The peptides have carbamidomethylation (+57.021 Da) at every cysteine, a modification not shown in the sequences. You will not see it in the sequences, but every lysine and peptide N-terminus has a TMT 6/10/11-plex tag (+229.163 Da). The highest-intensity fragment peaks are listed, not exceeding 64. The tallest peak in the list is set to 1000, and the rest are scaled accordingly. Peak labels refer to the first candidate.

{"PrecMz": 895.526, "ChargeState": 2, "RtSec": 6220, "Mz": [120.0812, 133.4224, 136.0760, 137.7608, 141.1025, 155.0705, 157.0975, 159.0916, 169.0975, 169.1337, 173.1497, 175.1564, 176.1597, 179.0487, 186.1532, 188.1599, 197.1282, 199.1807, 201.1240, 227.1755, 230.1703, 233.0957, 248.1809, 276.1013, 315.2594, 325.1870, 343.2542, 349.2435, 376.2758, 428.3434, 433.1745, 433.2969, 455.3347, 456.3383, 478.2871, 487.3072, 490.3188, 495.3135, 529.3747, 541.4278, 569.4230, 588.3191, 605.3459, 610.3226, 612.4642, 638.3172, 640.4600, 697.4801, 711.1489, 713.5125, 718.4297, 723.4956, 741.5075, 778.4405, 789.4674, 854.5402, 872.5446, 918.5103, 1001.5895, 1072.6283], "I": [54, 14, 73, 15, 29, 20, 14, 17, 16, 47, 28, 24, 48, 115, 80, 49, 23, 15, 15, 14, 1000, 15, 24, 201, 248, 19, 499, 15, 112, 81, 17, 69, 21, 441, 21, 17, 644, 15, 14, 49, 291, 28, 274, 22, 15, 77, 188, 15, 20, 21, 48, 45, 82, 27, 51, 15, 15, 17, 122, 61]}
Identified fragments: 376.2758 y1 | 433.2969 y2 | 490.3188 y3 | 605.3459 y4 | 718.4297 y5 | 789.4674 y6 | 918.5103 y7 | 343.2542 b1 | 456.3383 b2 | 569.4230 b3 | 640.4600 b4 | 741.5075 b5 | 872.5446 b6 | 1001.5895 b7 | 1072.6283 b8 | 588.3191 y4-NH3 | 723.4956 b5-H2O | 854.5402 b6-H2O | 315.2594 a1 | 428.3434 a2 | 541.4278 a3 | 612.4642 a4 | 713.5125 a5 | 199.1807 int. LL-CO | 227.1755 int. LL | 233.0957 int. TM | 433.1745 int. ATME | 230.1703 intact tag
What it could be:
- LLLATMEALN(deam)GGK - high, 99%
Modified residues: deamidation on N10
Cleavages seen: 12 of 12
Source protein: Aldehyde dehydrogenase 1A1 (Aldh1a1, P24549)
Species: Mus musculus
Stretches of unproven order: none

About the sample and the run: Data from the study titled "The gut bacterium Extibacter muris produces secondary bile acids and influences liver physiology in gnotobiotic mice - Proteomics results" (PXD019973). The sample was obtained from Mus musculus. Enzyme: trypsin. Acquisition was done on Q Exactive HF.